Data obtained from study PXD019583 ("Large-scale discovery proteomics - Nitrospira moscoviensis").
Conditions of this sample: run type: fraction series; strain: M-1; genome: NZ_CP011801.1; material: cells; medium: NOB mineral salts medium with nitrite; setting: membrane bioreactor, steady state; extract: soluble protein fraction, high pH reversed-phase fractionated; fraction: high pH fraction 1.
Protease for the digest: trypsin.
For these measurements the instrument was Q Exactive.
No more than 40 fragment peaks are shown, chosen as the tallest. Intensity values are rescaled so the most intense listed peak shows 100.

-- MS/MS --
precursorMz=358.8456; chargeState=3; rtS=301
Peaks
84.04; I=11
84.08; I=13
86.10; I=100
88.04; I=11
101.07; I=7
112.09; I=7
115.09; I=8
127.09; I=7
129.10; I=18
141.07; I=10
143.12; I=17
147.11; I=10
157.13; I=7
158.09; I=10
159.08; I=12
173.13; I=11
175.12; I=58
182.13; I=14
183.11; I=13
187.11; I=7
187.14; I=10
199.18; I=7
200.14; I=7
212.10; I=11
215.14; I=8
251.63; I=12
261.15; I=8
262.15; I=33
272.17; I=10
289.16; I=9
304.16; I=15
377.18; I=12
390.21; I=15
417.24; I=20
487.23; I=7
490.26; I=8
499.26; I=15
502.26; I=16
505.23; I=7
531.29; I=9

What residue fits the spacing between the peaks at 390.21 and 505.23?
Gap of 115.02 observed, consistent with residue mass 115.03 for aspartate (D).

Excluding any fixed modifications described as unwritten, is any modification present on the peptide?
No modifications to list.

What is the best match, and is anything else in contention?
GLRGDADTNR, near certain, 99%

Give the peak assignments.
86.10: imm. L/I | 88.04: imm. D | 112.09: imm. R-NH3 | 143.12: a2 | 158.09: y1-NH3 | 175.12: y1 | 289.16: y2 | 390.21: y3 | 499.26: b5 | 505.23: y4

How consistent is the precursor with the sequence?
-6.0 ppm, based on a calculated m/z of 358.8477.

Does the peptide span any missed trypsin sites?
1, after R3.